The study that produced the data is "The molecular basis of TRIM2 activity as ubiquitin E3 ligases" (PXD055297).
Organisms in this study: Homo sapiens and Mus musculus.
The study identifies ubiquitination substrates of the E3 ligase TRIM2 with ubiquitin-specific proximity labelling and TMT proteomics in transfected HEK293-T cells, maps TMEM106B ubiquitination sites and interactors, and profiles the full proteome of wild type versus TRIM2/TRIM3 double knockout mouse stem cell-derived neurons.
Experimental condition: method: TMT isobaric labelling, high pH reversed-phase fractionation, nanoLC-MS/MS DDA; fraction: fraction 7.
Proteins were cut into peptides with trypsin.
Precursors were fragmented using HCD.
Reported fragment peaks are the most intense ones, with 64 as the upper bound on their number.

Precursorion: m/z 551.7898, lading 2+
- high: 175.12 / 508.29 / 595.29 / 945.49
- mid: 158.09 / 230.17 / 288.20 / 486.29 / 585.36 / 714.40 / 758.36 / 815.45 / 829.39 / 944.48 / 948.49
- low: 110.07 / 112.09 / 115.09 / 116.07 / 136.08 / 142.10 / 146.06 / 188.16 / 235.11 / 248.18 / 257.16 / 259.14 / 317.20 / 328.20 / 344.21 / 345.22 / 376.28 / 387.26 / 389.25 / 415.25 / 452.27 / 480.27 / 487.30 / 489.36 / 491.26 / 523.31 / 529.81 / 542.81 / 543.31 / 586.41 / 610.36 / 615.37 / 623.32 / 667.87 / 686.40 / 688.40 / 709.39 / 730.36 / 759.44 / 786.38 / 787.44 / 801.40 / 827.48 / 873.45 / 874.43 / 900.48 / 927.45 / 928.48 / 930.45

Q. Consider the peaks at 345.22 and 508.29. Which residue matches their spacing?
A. It works out to 163.07, which fits tyrosine (Y) (residue mass 163.06).

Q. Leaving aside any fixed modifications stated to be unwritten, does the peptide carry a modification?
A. Yes - a TMT 6/10/11-plex tag on the N-terminus.

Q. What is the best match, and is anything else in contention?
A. (tmt)-SYDYAVR
Certainty: high
Not ruled out: n/a

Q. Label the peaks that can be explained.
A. 175.12 -> y1, 595.29 -> b3, 508.29 -> y4, 829.39 -> b5, 230.17 -> tag ion, 758.36 -> b4, 158.09 -> y1-17, 136.08 -> immonium Y, 257.16 -> y2-17, 317.20 -> b1, 801.40 -> a5, 480.27 -> b2, 786.38 -> y6, 328.20 -> y3-17, 112.09 -> immonium R-17, 491.26 -> y4-17, 235.11 -> YA internal, 623.32 -> y5, 730.36 -> a4, 452.27 -> a2, 345.22 -> y3

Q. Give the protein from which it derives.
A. Prenylcysteine oxidase 1 (Pcyox1, Q9CQF9, Mus musculus), residues 424 to 430.

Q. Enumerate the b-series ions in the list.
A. b1, b2, b3, b4 and b5.